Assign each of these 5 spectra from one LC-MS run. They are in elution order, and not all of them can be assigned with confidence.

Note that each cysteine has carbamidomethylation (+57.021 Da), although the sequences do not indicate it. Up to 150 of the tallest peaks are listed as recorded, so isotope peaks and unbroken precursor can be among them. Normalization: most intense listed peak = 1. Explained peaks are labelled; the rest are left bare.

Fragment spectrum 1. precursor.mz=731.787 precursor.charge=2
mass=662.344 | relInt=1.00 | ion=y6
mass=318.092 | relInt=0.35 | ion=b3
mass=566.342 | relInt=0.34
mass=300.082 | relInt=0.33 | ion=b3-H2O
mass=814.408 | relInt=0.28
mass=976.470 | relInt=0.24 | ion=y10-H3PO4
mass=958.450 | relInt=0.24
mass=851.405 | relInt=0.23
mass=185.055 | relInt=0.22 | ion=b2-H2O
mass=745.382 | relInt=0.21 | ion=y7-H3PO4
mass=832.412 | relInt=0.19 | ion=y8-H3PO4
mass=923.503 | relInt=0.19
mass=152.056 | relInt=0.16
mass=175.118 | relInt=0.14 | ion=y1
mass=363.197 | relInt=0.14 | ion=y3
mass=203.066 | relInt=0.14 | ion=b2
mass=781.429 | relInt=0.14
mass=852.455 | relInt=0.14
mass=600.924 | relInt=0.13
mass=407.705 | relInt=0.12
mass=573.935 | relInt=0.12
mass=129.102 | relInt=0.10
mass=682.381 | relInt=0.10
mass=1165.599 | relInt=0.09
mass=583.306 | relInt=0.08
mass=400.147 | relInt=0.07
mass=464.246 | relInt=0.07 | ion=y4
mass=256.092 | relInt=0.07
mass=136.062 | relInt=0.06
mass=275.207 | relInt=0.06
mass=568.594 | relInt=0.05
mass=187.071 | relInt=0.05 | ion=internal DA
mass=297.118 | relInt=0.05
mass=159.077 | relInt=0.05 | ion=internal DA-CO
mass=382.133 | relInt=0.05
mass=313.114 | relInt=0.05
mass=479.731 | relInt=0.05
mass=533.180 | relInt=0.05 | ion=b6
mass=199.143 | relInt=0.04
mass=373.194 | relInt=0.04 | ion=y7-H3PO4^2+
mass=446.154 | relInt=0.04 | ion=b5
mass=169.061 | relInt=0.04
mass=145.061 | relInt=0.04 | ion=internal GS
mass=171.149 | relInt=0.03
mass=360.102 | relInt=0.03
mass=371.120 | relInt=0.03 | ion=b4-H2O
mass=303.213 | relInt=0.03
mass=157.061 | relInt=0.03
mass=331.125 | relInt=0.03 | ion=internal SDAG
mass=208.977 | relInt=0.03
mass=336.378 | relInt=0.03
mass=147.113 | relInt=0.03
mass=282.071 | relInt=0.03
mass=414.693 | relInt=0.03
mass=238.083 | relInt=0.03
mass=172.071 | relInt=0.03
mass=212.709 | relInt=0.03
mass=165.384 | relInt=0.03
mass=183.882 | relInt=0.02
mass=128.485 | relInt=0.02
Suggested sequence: DSDAGSST[Phospho]PTTSTR
Posterior probability: 98%
Calculated mass: 1461.5621 Da | Bond coverage: 8 of 13 | Taxon: Homo sapiens | Residues the ladder does not order: D1-S2, A4-G5, S7-T8, P9-T10, S12-T13

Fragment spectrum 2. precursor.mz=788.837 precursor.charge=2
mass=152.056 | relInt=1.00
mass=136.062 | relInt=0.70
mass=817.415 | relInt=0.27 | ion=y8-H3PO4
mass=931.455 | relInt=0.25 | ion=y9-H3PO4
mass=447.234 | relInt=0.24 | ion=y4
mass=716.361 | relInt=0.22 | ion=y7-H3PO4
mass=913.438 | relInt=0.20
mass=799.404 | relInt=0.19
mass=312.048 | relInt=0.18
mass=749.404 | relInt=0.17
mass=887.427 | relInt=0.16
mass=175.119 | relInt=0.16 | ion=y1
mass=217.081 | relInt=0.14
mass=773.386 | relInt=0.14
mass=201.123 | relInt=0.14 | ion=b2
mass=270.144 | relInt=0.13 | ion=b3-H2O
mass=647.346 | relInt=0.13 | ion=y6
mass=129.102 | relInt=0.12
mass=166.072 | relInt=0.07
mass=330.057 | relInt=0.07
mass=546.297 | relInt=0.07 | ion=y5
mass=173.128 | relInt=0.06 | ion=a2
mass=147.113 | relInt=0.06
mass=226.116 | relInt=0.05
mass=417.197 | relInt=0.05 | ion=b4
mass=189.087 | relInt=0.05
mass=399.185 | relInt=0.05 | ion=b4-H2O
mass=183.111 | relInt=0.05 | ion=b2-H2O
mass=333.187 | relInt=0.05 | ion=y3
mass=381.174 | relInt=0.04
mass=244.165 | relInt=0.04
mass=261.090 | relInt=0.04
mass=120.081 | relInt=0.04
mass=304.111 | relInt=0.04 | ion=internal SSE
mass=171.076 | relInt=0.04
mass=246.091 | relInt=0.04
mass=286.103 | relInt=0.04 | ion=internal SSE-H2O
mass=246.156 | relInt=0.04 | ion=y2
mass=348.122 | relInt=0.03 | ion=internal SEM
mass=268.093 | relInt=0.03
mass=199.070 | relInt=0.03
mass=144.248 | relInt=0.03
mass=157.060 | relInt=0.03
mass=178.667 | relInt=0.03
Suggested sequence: LSSEMNTS[Phospho]TVNSAR
Posterior probability: 85%
Runners-up: LSSEMNT[Phospho]STVNSAR (10%)
Calculated mass: 1575.6600 Da | Bond coverage: 8 of 13 | Taxon: Homo sapiens | Residues the ladder does not order: L1-S2, S3-E4, M5-S8

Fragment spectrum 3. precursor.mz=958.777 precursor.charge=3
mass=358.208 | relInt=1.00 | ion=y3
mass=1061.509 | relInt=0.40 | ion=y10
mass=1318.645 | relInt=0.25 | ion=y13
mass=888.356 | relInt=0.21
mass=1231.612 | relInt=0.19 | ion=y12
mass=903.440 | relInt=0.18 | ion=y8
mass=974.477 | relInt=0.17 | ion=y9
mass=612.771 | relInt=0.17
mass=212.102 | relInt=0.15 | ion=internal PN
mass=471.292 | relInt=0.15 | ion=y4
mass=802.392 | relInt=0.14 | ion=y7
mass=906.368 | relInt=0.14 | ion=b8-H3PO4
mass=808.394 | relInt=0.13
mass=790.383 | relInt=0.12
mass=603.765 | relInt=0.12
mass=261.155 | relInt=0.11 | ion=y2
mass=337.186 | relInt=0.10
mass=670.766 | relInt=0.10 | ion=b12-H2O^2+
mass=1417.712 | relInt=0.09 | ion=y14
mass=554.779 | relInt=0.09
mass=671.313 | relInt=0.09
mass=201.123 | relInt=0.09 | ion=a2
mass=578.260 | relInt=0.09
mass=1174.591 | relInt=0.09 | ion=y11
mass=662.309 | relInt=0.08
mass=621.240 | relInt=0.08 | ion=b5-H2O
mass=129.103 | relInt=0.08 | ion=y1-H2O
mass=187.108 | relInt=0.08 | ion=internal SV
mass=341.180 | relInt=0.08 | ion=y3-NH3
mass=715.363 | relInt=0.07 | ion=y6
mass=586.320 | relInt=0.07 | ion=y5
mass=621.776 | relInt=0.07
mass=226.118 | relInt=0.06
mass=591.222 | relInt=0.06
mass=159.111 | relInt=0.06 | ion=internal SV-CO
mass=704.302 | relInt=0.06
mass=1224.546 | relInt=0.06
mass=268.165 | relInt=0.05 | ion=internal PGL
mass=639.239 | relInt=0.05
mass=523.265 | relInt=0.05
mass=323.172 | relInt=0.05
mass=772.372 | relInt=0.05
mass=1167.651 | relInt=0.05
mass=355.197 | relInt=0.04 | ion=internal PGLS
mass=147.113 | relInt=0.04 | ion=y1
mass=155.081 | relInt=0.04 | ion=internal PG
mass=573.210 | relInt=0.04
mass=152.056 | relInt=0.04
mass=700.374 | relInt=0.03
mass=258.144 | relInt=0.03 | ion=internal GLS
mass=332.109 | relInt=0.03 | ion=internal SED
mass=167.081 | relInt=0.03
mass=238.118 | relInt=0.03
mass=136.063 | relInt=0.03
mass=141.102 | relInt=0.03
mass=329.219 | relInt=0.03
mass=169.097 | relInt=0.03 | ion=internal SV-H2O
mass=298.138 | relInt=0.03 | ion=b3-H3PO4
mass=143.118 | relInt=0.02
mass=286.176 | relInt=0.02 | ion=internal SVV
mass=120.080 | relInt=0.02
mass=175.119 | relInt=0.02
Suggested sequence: EVS[Phospho]SRPST[Phospho]PGLSVVSGISATSEDIPNK
Posterior probability: 35%
Runners-up: EVS[Phospho]SRPS[Phospho]TPGLSVVSGISATSEDIPNK (15%); EVS[Phospho]S[Phospho]RPSTPGLSVVSGISATSEDIPNK (10%); EVSS[Phospho]RPST[Phospho]PGLSVVSGISATSEDIPNK (10%)

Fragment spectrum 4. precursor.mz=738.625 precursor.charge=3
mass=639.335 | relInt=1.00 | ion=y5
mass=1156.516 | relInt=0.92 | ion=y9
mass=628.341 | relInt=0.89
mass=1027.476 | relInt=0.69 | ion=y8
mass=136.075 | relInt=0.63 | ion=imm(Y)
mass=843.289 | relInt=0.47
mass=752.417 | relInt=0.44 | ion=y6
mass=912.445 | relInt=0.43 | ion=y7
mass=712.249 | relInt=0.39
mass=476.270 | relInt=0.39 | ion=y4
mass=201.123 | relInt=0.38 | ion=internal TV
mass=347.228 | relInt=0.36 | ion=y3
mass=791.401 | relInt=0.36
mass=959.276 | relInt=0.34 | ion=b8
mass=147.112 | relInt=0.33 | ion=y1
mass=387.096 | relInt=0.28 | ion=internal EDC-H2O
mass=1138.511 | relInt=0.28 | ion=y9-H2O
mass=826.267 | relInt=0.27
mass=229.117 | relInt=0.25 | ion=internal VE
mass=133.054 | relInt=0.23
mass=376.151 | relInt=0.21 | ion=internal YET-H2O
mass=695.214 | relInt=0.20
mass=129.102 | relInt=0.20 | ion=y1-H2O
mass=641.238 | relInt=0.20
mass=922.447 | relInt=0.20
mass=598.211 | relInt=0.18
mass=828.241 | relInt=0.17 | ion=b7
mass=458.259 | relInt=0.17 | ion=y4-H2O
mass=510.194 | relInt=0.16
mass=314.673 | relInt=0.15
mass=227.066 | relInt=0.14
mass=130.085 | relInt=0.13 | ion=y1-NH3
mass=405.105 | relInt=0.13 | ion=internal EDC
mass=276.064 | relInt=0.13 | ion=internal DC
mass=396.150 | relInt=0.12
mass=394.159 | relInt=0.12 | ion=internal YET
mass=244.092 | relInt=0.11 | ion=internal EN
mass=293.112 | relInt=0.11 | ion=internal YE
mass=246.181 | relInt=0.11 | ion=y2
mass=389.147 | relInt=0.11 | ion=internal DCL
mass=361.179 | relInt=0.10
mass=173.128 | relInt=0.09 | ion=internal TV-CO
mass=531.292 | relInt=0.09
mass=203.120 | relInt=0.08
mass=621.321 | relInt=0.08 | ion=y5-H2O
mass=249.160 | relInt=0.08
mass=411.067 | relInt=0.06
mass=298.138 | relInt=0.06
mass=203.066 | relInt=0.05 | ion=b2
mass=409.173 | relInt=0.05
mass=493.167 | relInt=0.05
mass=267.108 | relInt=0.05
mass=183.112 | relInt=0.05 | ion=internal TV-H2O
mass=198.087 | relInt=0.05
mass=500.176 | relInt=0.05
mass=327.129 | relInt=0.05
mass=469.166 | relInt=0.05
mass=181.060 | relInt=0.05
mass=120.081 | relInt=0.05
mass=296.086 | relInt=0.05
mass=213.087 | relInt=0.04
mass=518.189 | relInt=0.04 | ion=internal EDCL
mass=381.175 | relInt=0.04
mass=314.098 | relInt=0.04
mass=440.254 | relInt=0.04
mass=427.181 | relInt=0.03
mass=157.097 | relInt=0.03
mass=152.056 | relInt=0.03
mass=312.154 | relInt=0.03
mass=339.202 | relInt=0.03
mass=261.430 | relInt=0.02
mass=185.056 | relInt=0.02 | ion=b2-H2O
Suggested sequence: DSSS[Phospho]QENMVEDCLYETVK
Posterior probability: 55%
Runners-up: DSS[Phospho]SQENMVEDCLYETVK (40%)
Taxon: Homo sapiens

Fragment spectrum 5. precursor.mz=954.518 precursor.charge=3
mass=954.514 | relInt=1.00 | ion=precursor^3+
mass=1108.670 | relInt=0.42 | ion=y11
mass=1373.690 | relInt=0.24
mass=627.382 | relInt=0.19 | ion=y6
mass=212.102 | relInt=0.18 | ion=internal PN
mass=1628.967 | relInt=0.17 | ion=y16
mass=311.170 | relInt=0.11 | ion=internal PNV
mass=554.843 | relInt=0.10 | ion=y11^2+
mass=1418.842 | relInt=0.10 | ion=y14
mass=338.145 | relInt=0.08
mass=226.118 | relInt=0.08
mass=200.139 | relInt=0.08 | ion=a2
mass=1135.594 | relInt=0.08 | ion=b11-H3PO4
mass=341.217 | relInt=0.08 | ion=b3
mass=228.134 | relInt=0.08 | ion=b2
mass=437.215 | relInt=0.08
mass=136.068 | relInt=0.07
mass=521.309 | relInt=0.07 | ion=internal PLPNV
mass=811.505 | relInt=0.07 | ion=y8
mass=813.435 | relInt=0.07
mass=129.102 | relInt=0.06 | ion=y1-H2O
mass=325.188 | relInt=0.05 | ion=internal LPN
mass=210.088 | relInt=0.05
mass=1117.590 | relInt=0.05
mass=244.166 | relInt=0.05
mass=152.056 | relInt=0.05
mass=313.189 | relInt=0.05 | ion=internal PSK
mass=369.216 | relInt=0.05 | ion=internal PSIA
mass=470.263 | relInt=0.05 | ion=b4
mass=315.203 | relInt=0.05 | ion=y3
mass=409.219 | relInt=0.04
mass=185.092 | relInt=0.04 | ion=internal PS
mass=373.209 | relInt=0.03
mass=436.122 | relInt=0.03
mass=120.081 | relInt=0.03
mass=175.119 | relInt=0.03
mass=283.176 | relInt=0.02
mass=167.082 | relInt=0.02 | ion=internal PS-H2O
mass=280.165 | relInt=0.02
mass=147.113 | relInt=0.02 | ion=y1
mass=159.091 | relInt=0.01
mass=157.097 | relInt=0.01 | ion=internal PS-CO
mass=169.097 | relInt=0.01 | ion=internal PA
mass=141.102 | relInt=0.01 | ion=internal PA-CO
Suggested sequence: NLLEIS[Phospho]GPETVPLPNVPSIALPSKPAK
Posterior probability: 70%
Runners-up: NLLEISGPET[Phospho]VPLPNVPSIALPSKPAK (15%)
Taxon: Homo sapiens

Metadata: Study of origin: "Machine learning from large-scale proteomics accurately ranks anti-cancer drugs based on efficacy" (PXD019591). Organism of origin: Homo sapiens. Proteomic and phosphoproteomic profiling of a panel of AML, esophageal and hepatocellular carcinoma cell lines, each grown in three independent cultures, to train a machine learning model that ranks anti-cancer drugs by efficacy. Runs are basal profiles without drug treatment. Peptides were produced with trypsin as the protease. What were the spectra measured on? Q Exactive Plus.